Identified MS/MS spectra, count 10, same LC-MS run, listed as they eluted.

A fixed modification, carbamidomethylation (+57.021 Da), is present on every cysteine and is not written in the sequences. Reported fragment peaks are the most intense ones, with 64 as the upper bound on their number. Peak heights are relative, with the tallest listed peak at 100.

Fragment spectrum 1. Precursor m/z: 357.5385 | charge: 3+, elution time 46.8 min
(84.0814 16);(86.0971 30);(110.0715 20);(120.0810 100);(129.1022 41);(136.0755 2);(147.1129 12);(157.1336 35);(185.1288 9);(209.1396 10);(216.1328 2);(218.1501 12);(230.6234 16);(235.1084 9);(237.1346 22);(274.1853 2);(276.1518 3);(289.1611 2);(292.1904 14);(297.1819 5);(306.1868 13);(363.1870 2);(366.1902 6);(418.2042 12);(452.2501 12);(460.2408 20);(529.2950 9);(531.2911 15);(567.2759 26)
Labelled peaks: 276.1518 -> y2, 363.1870 -> y3, 460.2408 -> y4, 230.6234 -> y4²⁺, 237.1346 -> b2, 306.1868 -> b5²⁺, 366.1902 -> b3-H2O, 297.1819 -> b5-H2O²⁺, 209.1396 -> a2, 216.1328 -> int. SK, 84.0814 -> Imm-K-NH3, 110.0715 -> Imm-H, 120.0810 -> Imm-F
ID: HVFKVPSKE 98%

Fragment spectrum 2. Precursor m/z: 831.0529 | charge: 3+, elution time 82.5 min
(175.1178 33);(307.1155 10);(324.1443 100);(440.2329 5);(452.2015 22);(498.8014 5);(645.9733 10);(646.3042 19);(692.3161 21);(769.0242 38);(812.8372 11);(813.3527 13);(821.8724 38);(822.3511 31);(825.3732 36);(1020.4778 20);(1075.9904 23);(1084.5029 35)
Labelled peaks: 175.1178 -> y1, 440.2329 -> y3, 692.3161 -> y5, 1020.4778 -> y17²⁺, 1084.5029 -> y18²⁺, 769.0242 -> y19³⁺, 324.1443 -> b2, 452.2015 -> b3, 1075.9904 -> y18-NH3²⁺, 825.3732 -> precursor-NH3³⁺
ID: WHQDATVTAEQYQQLHDQHR 90%

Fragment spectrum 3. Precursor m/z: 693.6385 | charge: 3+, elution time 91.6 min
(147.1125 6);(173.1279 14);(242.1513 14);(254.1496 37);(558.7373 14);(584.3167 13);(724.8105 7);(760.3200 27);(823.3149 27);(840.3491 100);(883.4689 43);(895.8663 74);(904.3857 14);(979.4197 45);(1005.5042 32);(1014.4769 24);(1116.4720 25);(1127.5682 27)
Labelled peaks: 147.1125 -> y1, 823.3149 -> y8, 979.4197 -> y10, 1116.4720 -> y11, 558.7373 -> y11²⁺, 724.8105 -> y14²⁺, 760.3200 -> y15²⁺, 840.3491 -> y16²⁺, 904.3857 -> y17²⁺, 895.8663 -> y17-NH3²⁺, 254.1496 -> b3-H2O, 242.1513 -> int. LQ
ID: ASLQCANFAHGVAGCGSEDK 90%

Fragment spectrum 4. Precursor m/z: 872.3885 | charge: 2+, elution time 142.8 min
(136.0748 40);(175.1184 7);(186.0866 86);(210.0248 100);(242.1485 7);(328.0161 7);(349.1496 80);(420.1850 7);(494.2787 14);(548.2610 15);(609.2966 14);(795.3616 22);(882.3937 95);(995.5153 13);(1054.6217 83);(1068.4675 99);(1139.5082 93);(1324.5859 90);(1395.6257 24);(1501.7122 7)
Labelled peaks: 175.1184 -> y1, 609.2966 -> y5, 795.3616 -> y7, 882.3937 -> y8, 1068.4675 -> y9, 1139.5082 -> y10, 1324.5859 -> y12, 1395.6257 -> y13, 186.0866 -> b2, 349.1496 -> b3, 420.1850 -> b4, 136.0748 -> Imm-Y
ID: ANYAGQAWSADDFTAR 99%

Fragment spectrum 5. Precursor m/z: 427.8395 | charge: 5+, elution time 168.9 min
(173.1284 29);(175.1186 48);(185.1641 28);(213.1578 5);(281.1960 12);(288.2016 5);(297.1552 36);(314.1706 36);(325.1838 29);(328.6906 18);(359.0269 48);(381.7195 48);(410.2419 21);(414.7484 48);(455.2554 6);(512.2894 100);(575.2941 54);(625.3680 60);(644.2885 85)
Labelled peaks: 175.1186 -> y1, 288.2016 -> y2, 512.2894 -> y4, 625.3680 -> y5, 381.7195 -> y6²⁺, 455.2554 -> y7²⁺, 328.6906 -> b5²⁺, 575.2941 -> y9-NH3²⁺
ID: RKELESLLQEFHISHIR 90%

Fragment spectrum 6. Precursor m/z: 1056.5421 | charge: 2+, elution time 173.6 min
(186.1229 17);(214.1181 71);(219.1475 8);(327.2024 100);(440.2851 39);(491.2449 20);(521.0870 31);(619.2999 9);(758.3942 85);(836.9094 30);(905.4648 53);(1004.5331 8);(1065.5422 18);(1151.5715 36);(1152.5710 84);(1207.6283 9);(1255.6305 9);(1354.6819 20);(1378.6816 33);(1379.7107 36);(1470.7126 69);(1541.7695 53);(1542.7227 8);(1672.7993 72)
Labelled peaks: 758.3942 -> y7, 905.4648 -> y8, 1004.5331 -> y9, 1255.6305 -> y12, 1470.7126 -> y15, 1541.7695 -> y16, 1672.7993 -> y17, 836.9094 -> y17²⁺, 214.1181 -> b2, 327.2024 -> b3, 440.2851 -> b4, 1207.6283 -> b13, 1354.6819 -> b14, 186.1229 -> a2
ID: NVLIMAGGTGGHVFPALACAR 90%

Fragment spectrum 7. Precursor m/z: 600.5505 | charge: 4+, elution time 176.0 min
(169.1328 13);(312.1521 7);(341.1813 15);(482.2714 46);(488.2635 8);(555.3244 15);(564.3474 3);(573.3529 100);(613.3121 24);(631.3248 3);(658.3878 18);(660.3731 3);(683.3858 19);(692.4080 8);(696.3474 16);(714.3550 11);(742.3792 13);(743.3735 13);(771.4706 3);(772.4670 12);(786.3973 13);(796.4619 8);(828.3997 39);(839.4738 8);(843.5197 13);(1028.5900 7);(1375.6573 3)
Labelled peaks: 555.3244 -> y5, 683.3858 -> y6, 796.4619 -> y7, 1375.6573 -> y11, 786.3973 -> y13²⁺, 482.2714 -> b4, 613.3121 -> b5, 714.3550 -> b6, 828.3997 -> b7, 696.3474 -> b6-H2O, 312.1521 -> int. PVD
ID: RPIDMTNPVDYDWLQSHIAK 90%

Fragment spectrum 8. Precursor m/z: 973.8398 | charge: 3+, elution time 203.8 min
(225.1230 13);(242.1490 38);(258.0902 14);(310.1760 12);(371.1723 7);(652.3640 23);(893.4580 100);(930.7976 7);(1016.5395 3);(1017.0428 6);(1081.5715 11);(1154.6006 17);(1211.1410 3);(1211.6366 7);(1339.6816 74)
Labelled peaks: 310.1760 -> y2, 652.3640 -> y6, 1016.5395 -> y18²⁺, 1154.6006 -> y20²⁺, 1211.1410 -> y21²⁺, 1339.6816 -> y23²⁺, 893.4580 -> y23³⁺, 242.1490 -> b2, 225.1230 -> b2-NH3, 258.0902 -> int. PC, 371.1723 -> int. PCI, 1017.0428 -> y18²⁺ 13C, 1211.6366 -> y21²⁺ 13C
ID: LQPCIFEHVYLARPDSIIDGVSVYK 90%

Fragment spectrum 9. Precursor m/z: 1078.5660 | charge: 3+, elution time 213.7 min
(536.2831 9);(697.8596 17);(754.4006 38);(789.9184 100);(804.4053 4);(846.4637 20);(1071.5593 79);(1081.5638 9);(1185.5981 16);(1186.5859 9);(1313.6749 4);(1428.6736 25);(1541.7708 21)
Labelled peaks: 804.4053 -> y7, 1071.5593 -> y10, 536.2831 -> y10²⁺, 1185.5981 -> y11, 1313.6749 -> y12, 1428.6736 -> y13, 1541.7708 -> y14, 697.8596 -> b13²⁺, 754.4006 -> b14²⁺, 789.9184 -> b15²⁺, 846.4637 -> b16²⁺, 1081.5638 -> b20²⁺
ID: LSAHDLRPAQFSALAIIDQNPGLMQADLAR via the M+1 peak 90%

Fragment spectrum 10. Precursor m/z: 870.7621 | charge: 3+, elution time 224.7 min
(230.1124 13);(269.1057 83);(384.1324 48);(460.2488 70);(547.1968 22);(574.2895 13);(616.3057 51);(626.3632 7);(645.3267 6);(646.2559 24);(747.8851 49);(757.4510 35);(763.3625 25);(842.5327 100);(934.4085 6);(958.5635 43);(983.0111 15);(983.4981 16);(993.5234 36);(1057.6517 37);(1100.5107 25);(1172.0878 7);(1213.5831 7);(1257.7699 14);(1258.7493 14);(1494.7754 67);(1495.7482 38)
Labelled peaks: 616.3057 -> y6, 763.3625 -> y7, 1100.5107 -> y10, 1213.5831 -> y11, 1494.7754 -> y14, 747.8851 -> y14²⁺, 983.0111 -> y18²⁺, 269.1057 -> b2, 384.1324 -> b3, 547.1968 -> b4, 646.2559 -> b5
ID: MHDYVVEELPALIEAHFPASGER 90%

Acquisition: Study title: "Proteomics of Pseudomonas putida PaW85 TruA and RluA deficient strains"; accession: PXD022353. Taxonomy: Pseudomonas putida KT2440. The digest was prepared with trypsin. Spectra from LTQ Orbitrap XL.